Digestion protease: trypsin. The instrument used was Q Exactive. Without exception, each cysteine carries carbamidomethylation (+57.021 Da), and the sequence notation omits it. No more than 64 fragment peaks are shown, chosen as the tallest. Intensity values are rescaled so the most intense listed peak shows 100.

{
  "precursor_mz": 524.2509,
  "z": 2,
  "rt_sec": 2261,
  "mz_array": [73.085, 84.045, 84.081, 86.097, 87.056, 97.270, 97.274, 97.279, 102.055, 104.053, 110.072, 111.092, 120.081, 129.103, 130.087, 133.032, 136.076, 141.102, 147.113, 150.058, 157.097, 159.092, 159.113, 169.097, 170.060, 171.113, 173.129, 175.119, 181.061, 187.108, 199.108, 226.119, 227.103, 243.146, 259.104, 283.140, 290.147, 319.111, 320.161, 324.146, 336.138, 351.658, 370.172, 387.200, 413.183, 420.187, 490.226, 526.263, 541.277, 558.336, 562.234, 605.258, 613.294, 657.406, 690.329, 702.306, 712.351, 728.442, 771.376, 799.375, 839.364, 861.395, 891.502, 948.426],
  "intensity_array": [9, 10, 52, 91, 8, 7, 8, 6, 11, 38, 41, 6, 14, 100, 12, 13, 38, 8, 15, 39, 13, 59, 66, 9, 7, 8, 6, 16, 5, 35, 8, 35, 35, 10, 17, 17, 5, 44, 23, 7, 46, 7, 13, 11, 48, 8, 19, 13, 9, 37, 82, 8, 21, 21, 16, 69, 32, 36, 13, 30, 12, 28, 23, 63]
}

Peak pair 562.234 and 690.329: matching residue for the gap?
Gap 128.095: lysine (K), residue mass 128.095.

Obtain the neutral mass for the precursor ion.
In daltons, 1046.487, from (m/z − 1.00728) × 2.

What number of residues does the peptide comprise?
9 residues long.

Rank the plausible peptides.
VSGNKPEWM
Conf.: 0.99

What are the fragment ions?
- 84.045: immonium E-H2O
- 84.081: immonium K-NH3
- 87.056: immonium N
- 102.055: immonium E
- 104.053: immonium M
- 150.058: y1
- 159.092: immonium W
- 159.113: a2
- 169.097: b2-H2O
- 187.108: b2
- 226.119: b3-H2O
- 259.104: SGN internal
- 336.138: y2
- 387.200: SGNK internal
- 413.183: PEW internal
- 541.277: KPEW internal
- 562.234: y4
- 690.329: y5
- 861.395: y7
- 948.426: y8

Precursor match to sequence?
Compared with the calculated m/z (524.2500), the error amounts to +1.7 ppm.